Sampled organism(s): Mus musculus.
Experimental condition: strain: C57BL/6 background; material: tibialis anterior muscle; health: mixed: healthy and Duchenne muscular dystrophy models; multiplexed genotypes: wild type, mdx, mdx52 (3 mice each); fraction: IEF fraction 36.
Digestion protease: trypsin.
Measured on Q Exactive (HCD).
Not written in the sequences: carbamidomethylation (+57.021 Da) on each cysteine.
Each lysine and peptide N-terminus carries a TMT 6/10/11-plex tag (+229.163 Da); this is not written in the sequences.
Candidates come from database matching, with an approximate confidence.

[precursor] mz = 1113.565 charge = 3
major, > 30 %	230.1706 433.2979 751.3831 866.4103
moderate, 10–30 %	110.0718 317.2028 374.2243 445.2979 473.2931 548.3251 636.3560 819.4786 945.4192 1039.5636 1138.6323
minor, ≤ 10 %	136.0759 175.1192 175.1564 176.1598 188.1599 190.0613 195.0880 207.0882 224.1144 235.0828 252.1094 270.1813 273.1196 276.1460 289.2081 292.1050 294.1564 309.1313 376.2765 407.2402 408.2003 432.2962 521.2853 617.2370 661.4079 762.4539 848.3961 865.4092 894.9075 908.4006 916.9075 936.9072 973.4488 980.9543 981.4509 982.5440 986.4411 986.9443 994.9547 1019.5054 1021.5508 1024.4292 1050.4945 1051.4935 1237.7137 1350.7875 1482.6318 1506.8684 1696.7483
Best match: SGVYDDPSCTGNVNHGVLVVGYGTLDGK
Probability correct: 0.99
PTMs: only the fixed ones | Matched intensity: 89% | Bond coverage: 21 of 27 | From protein: Cathepsin S (Ctss, O70370) | Position in protein: 273-300 | Protein's organism: Mus musculus | Precursor neutral mass: 3337.673 Da
Peak assignments: 433.30 [y2], 866.41 [b6], 230.17 [tag ion], 751.38 [b5], 1039.56 [y8], 110.07 [imm(H)], 473.29 [b3], 819.48 [y6], 445.30 [a3], 548.33 [y3], 374.22 [b2], 1138.63 [y9], 636.36 [b4], 317.20 [b1], 945.42 [b16^2], 994.95 [b17^2], 376.28 [y1], 195.09 [HG internal], 661.41 [y4], 1051.49 [b18^2], 252.11 [NH internal], 982.54 [y7], 1350.79 [y11], 309.13 [NHG internal], 136.08 [imm(Y)], 936.91 [b16-NH3^2], 916.91 [b15^2], 294.16 [HGV internal], 289.21 [a1], 986.94 [b17-NH3^2 13C], 1050.49 [b8], 1506.87 [y13], 407.24 [HGVL internal], 762.45 [y5], 848.40 [b6-H2O], 408.20 [VNHG internal], 270.18 [GVL internal], 1021.55 [y8-H2O], 908.40 [b15-NH3^2], 1482.63 [b12], 986.44 [b17-NH3^2], 273.12 [TGN internal], 617.24 [PSCTGN internal], 224.11 [NH-CO internal]